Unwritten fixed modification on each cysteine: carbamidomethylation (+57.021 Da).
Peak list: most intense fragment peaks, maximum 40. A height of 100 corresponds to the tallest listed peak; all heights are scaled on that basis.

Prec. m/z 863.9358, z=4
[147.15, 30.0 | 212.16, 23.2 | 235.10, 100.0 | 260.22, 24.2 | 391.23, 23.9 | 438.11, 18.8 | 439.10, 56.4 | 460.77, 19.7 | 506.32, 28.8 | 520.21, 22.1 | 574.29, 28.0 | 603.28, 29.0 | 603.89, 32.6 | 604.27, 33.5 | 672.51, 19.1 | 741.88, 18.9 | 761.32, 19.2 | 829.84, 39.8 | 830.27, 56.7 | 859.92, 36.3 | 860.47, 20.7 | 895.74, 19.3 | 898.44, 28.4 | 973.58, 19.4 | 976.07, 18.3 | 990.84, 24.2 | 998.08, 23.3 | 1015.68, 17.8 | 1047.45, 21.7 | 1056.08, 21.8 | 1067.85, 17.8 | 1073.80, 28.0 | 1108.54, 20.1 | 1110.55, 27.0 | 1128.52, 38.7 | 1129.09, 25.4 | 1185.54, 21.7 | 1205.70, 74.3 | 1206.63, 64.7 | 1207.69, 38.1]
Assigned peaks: 147.15 -> y1+, 235.10 -> b2+, 260.22 -> y2+, 391.23 -> y3+, 506.32 -> y8++, 603.28 -> y10++, 604.27 -> a6+, 761.32 -> y6+, 898.44 -> b23+++ or y22+++, 973.58 -> b17-H2O++, 1056.08 -> b18++, 1073.80 -> y27+++, 1108.54 -> y9+, 1128.52 -> y18++, 1185.54 -> y19++, 1205.70 -> y10+, 1206.63 -> y10+ M+1
Top hit: HPPENGKPNILN[Deamidated]CYVTQFHPPHIEIQMLK (prob. 0.55) / HPPEN[Deamidated]GKPNILNCYVTQFHPPHIEIQMLK (prob. 0.30) / HPPENGKPN[Deamidated]ILNCYVTQFHPPHIEIQMLK (prob. 0.10)
Positional isomers that this scan does not fully resolve.
Protein's organism: Mus musculus

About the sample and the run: The sample derives from Mus musculus. Digestion: trypsin. The fragment scans are low resolution (about ±0.5 m/z).